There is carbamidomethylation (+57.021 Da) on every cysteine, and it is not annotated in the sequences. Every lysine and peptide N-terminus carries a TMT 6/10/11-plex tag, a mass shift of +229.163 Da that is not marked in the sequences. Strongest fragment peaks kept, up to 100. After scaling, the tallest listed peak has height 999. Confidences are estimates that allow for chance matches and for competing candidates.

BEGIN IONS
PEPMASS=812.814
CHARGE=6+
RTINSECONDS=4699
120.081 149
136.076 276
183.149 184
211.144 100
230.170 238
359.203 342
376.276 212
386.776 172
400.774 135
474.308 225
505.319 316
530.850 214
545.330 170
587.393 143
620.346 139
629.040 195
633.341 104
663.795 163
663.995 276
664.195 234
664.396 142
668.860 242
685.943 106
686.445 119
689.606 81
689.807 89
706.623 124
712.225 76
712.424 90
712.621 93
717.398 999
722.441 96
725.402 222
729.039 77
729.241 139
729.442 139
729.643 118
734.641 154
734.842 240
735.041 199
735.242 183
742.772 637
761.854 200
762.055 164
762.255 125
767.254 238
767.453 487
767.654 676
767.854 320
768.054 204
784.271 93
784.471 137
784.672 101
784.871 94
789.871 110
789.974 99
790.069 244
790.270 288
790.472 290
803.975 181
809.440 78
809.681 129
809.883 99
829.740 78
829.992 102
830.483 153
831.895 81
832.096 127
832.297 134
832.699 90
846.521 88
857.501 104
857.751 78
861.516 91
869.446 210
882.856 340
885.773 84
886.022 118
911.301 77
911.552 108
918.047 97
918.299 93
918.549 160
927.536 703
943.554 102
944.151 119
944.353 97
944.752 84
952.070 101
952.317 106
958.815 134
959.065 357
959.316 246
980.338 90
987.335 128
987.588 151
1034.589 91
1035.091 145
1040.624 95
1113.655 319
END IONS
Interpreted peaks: 376.276 [y1], 505.319 [y2], 620.346 [y3], 717.398 [y4], 359.203 [y4 2+], 830.483 [y5], 927.536 [y6], 1040.624 [y7], 882.856 [y21 3+], 400.774 [b3 2+], 474.308 [b4 2+], 530.850 [b5 2+], 587.393 [b6 2+], 629.040 [b13 3+], 1113.655 [b16 2+], 742.772 [b16 3+], 120.081 [imm. F], 136.076 [imm. Y], 230.170 [intact tag]
Best candidate: KNVFIIGATNRPDIIDPAILRPGRLDQLIYIPLPDEK (0.90)
PTMs: only the fixed ones; Chemical formula: C216[13C]12H375N54[15N]3O59; Share of listed intensity explained: 32%; Bond coverage: 13 of 36; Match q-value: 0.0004

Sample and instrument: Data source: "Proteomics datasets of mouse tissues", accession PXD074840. The origin of the sample is Mus musculus. The sample: strain: C57BL/6N; sex: male and female mixed in TMT set. Proteins were proteolysed with trypsin. Recorded with HCD fragmentation (instrument: Orbitrap Exploris 240).